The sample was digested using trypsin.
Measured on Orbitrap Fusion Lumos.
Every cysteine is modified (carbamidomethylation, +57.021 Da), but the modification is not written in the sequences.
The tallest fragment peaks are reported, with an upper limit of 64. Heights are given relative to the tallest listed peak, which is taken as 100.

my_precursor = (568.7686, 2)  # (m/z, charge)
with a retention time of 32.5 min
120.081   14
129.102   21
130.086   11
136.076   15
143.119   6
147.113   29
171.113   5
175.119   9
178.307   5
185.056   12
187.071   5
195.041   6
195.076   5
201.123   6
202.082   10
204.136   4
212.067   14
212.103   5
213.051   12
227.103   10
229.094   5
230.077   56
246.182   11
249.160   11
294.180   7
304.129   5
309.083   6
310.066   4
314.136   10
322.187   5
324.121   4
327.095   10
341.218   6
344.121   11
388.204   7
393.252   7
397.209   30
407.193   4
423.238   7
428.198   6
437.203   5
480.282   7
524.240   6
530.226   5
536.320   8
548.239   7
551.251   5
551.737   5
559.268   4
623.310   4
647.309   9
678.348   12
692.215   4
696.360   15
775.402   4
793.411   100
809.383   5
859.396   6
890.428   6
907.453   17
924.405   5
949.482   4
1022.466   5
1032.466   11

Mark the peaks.
147.113 [y1 +K], 246.182 [y2 +V], 393.252 [y3 +F], 480.282 [y4 +S], 696.360 [y6 +ES], 793.411 [y7 +P], 397.209 [y7^2], 907.453 [y8 +N], 230.077 [b2 +DN], 344.121 [b3 +N], 129.102 [y1-H2O], 130.086 [y1-NH3], 678.348 [y6-H2O], 775.402 [y7-H2O], 388.204 [y7-H2O^2], 890.428 [y8-NH3], 212.067 [b2-H2O], 213.051 [b2-NH3], 327.095 [b3-NH3], 202.082 [a2], 212.103 [internal NP], 227.103 [internal PE], 229.094 [internal NN], 314.136 [internal PES], 548.239 [internal PESSF], 647.309 [internal PESSFV], 120.081 [imm F]

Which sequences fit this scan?
DNNPESSFVK
ID confidence: 0.99
Other contenders: none in contention

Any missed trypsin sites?
No missed cleavages.

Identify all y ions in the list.
y1, y2, y3, y4, y6, y7 and y8.